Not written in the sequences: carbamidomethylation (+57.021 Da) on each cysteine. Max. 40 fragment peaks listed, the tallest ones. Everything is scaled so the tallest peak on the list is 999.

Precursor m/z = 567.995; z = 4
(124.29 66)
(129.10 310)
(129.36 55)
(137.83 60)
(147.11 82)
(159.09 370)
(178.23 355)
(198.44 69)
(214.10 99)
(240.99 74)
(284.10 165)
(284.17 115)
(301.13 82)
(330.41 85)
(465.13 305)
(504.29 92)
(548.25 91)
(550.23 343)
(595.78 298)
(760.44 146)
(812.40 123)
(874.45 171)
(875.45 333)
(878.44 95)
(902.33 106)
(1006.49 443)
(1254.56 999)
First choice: WNQNDEDISGPHSTEQM[+15.9949]HK
Reliability: 90%
Modifications: oxidation on M17
Molecular formula: C93H137N29O36S
Calculated mass: 2267.9502 Da
Matched intensity: 40%
Bonds covered: 5 of 18
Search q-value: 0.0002
From protein: CD2 antigen cytoplasmic tail-binding protein 2 homolog (LOC113496514, A0A7E5VT85)
Location: 277-295
Precursor neutral mass: 2267.951 Da
Peak assignments: 1254.56 [y11], 159.09 [Imm-W], 129.10 [y1-H2O], 284.10 [b2-NH3], 284.17 [y2], 902.33 [b7], 301.13 [b2], 147.11 [y1]

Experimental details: Species listed for the study: Spodoptera frugiperda and Trichoplusia ni. Recorded for this sample: strain: High Five; material: cells; extract: tryptic peptides, high pH reversed-phase prefractionated; method: MaxQuant Andromeda peak list, HCD FTMS. The proteins had been digested by trypsin. Fragments with a clear isotope pattern were recalculated as singly charged ions.